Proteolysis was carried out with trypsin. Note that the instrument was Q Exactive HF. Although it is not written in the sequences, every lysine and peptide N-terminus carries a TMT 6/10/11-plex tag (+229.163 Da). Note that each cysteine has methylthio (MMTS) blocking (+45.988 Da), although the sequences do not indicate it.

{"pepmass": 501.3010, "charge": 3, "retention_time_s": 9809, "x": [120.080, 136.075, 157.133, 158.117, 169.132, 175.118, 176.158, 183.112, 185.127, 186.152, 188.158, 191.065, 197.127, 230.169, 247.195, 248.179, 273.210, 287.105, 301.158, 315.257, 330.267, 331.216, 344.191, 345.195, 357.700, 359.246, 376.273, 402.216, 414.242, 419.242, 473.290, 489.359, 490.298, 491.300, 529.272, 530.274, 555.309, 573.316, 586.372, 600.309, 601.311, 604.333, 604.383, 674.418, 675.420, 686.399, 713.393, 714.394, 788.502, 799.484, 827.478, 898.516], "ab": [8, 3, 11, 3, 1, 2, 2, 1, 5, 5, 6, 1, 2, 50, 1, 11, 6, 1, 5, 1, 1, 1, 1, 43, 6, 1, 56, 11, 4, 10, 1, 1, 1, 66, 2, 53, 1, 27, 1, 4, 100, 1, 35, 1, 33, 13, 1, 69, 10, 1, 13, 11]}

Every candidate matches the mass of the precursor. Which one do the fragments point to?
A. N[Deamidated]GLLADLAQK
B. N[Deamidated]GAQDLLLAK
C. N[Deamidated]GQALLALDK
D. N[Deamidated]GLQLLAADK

C, i.e. N[Deamidated]GQALLALDK. Matched ions (b and y): 3 for A, 4 for B, 12 for C and 4 for D.

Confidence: firm
Assigned peaks:
157.13 internal AL-CO
185.13 internal AL
230.17 intact tag
345.20 b1
359.25 y1-NH3
376.27 y1
402.22 b2
473.29 y2-H2O
491.30 y2
530.27 b3
573.32 a4
586.37 y3-H2O
601.31 b4
604.38 y3
675.42 y4
686.40 a5
714.39 b5
788.50 y5
799.48 a6
827.48 b6
898.52 b7